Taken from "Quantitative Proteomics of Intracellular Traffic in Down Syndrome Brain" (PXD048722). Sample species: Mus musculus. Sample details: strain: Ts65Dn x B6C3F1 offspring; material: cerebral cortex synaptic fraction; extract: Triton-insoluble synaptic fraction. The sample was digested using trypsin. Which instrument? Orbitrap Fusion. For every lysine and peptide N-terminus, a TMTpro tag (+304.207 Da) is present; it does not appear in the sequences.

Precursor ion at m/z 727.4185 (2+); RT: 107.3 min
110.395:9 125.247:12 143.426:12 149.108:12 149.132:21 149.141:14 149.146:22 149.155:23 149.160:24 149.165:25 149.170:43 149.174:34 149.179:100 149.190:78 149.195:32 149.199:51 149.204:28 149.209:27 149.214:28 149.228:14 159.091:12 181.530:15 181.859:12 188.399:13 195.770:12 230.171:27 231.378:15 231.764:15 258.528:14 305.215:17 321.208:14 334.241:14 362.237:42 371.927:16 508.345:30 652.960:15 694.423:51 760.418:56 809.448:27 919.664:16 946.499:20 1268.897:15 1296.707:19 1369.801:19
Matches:
1. GPSVDWGK	near certain
Share of listed intensity explained: 24% | Bonds covered: 4 of 7 | From protein: UTP--glucose-1-phosphate uridylyltransferase (Ugp2, Q91ZJ5) | Location: 70-77 | Residues the ladder does not order: P2-V4, G7-K8
Ions assigned:
110.395 9 unassigned
125.247 12 unassigned
143.426 12 unassigned
149.108 12 unassigned
149.132 21 unassigned
149.141 14 unassigned
149.146 22 unassigned
149.155 23 unassigned
149.160 24 unassigned
149.165 25 unassigned
149.170 43 unassigned
149.174 34 unassigned
149.179 100 unassigned
149.190 78 unassigned
149.195 32 unassigned
149.199 51 unassigned
149.204 28 unassigned
149.209 27 unassigned
149.214 28 unassigned
149.228 14 unassigned
159.091 12 imm. W
181.530 15 unassigned
181.859 12 unassigned
188.399 13 unassigned
195.770 12 unassigned
230.171 27 unassigned
231.378 15 unassigned
231.764 15 unassigned
258.528 14 unassigned
305.215 17 whole tag
321.208 14 unassigned
334.241 14 a1
362.237 42 b1
371.927 16 unassigned
508.345 30 y2
652.960 15 unassigned
694.423 51 y3
760.418 56 b5
809.448 27 y4
919.664 16 unassigned
946.499 20 b6
1268.897 15 unassigned
1296.707 19 unassigned
1369.801 19 unassigned